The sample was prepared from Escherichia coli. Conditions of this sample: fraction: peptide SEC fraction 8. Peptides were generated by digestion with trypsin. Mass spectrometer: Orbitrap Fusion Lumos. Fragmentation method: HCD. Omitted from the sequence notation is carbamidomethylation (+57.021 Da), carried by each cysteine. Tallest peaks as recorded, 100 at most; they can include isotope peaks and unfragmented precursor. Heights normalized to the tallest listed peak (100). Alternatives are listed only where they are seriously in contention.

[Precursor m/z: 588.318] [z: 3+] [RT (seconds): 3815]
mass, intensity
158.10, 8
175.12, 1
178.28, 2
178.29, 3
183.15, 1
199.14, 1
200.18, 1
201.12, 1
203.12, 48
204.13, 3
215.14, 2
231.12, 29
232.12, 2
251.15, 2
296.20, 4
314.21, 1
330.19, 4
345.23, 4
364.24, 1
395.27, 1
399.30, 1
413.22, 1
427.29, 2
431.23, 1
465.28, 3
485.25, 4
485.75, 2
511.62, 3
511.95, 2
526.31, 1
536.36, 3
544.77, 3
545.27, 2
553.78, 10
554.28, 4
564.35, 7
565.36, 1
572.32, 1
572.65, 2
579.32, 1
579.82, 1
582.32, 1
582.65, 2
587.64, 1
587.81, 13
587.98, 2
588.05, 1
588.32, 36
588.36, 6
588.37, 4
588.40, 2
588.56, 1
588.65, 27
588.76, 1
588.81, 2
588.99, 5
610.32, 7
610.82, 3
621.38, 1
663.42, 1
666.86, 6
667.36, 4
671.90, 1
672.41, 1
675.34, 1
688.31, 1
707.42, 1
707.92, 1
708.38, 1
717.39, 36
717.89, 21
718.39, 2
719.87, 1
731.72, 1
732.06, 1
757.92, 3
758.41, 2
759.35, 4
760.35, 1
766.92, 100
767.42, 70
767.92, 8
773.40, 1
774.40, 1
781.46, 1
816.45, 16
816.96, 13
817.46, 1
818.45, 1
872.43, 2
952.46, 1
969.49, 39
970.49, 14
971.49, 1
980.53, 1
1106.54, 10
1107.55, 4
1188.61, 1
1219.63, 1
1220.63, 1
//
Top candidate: MVVTLIHPIAMD[Dehydrated]DGLR, probability 45%; MVVTLIHPIAMDD[Dehydrated]GLR, probability 40%
Same sequence; the site is what is uncertain.
Protein match: Elongation factor Tu (tufA, P0A6N3) | Protein positions: 359-374 | Species: Escherichia coli
Annotation for the leading candidate: 766.92 y14++, 767.42 y14++ isotope, 203.12 a2, 969.49 y9, 717.39 y13++, 588.32 precursor+++, 231.12 b2, 717.89 y13++ isotope, 816.45 y15++, 970.49 y9 isotope, 816.96 y15++ isotope, 1106.54 y10, 553.78 y10++, 767.92 y14++ 2nd isotope, 610.32 y11++, 666.86 y12++, 296.20 VTL-H2O internal, 554.28 y10++ isotope, 330.19 b3, 1107.55 y10 isotope, 345.23 y3, 759.35 y7, 485.25 y9++, 667.36 y12++ isotope, 544.77 y10-H2O++, 757.92 y14-H2O++, 465.28 TLIH internal, 610.82 y11++ isotope, 511.62 y14+++, 204.13 a2 isotope, 485.75 y9++ isotope, 251.15 IH internal, 582.65 precursor-NH3+++, 872.43 y8, 511.95 y14+++ isotope, 232.12 b2 isotope, 545.27 y10-H2O++ isotope, 718.39 y13++ 2nd isotope, 758.41 y14-H2O++ isotope, 427.29 VTLI internal, 215.14 TL internal, 201.12 VT internal, 688.31 y6, 175.12 y1, 314.21 VTL internal, 817.46 y15++ 2nd isotope, 526.31 b5-H2O, 431.23 b4, 708.38 y13-H2O++, 413.22 b4-H2O, 364.24 LIH internal, 1219.63 y11, 971.49 y9 2nd isotope, 1220.63 y11 isotope, 760.35 y7 isotope, 582.32 precursor-H2O+++, 952.46 y9-NH3, 199.14 VV internal